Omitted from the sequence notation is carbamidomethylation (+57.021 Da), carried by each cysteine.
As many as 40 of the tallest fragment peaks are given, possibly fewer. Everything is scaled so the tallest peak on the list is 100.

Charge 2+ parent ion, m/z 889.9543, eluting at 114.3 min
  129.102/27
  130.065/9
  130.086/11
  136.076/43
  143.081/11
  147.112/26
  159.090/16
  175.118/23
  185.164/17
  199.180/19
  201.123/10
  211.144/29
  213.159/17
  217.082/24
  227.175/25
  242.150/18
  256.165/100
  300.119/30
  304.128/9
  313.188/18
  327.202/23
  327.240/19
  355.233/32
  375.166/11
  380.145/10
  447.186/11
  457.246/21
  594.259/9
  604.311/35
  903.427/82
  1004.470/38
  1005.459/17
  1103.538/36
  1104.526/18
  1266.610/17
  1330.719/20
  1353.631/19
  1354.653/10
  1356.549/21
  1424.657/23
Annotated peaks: 147.112: y1; 457.246: y3; 604.311: y4; 903.427: y7; 1004.470: y8; 1103.538: y9; 1266.610: y10; 1353.631: y11; 1424.657: y12; 143.081: b2; 256.165: b3; 355.233: b4; 129.102: y1-H2O; 130.086: y1-NH3; 327.240: a4; 185.164: int. LV-CO; 201.123: int. VT; 213.159: int. LV; 300.119: int. PSD; 447.186: int. PSDF; 136.076: Y immonium
Peptide call: AALVASYVTPSDFFYK
Match confidence: confident, 99%
Intensity explained: 66%; Source protein: Sulfite oxidase (LOC100787558, I1N786); Location: 35-50; Taxon: Glycine max; Neutral mass: 1777.894 Da; Residues the ladder does not order: P10-D12, F14-Y15

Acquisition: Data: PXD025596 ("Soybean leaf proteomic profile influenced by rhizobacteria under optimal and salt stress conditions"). The sample is from Glycine max. Conditions of this sample: material: leaf; setting: growth chamber, vermiculite; time: 28 days after planting. The sample was digested using trypsin. The instrument in this experiment was Q Exactive HF.